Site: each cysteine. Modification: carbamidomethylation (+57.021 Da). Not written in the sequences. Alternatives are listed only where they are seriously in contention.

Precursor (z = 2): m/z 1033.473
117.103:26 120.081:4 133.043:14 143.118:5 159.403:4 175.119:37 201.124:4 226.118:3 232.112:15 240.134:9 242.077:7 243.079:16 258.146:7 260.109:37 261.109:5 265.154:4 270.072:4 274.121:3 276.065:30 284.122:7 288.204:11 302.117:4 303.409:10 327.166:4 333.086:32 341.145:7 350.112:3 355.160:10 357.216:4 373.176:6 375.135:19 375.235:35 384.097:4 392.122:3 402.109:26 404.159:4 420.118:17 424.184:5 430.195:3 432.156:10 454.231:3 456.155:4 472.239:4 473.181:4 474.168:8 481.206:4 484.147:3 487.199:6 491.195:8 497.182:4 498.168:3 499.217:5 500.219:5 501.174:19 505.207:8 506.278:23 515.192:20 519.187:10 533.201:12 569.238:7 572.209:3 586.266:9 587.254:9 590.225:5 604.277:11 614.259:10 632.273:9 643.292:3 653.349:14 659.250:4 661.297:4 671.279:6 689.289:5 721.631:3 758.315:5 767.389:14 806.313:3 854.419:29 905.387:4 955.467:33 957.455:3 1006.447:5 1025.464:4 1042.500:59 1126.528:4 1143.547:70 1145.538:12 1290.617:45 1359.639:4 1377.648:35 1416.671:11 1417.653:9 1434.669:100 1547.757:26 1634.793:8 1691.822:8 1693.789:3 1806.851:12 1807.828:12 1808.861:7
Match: VCDGSLGSFTSTSNFMSIR (secure, 99%)
Molecular formula: C86H136N24O31S2
Bond coverage: 17 of 18
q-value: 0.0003
Source protein: Scavenger receptor cysteine-rich domain-containing protein DMBT1 (Dmbt1, Q60997)
Residues: 1705-1723
Protein's organism: Mus musculus
Precursor neutral mass: 2064.931 Da
Explained peaks:
| m/z | ion |
|---|---|
| 175.119 | y1 |
| 288.204 | y2 |
| 375.235 | y3 |
| 506.278 | y4 |
| 653.349 | y5 |
| 767.389 | y6 |
| 854.419 | y7 |
| 955.467 | y8 |
| 1042.500 | y9 |
| 1143.547 | y10 |
| 1290.617 | y11 |
| 1377.648 | y12 |
| 1434.669 | y13 |
| 1547.757 | y14 |
| 1634.793 | y15 |
| 1691.822 | y16 |
| 1806.851 | y17 |
| 260.109 | b2 |
| 375.135 | b3 |
| 432.156 | b4 |
| 519.187 | b5 |
| 632.273 | b6 |
| 689.289 | b7 |
| 1025.464 | y9-NH3 |
| 1126.528 | y10-NH3 |
| 1359.639 | y12-H2O |
| 1416.671 | y13-H2O |
| 1417.653 | y13-NH3 |
| 501.174 | b5-H2O |
| 614.259 | b6-H2O |
| 671.279 | b7-H2O |
| 758.315 | b8-H2O |
| 905.387 | b9-H2O |
| 232.112 | a2 |
| 404.159 | a4 |
| 491.195 | a5 |
| 604.277 | a6 |
| 661.297 | a7 |
| 201.124 | int(SL) |
| 240.134 | int(GSL-H2O) |
| 258.146 | int(GSL) |
| 276.065 | int(CD) |
| 333.086 | int(CDG) |
| 373.176 | int(DGSL) |
| 420.118 | int(CDGS) |
| 120.081 | Imm-F |
| 133.043 | Imm-C(cam) |

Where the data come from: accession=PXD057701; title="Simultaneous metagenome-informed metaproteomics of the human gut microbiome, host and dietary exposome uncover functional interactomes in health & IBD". The study's record names Homo sapiens and Mus musculus. The proteins underwent trypsin digestion. Method used for fragmentation: HCD.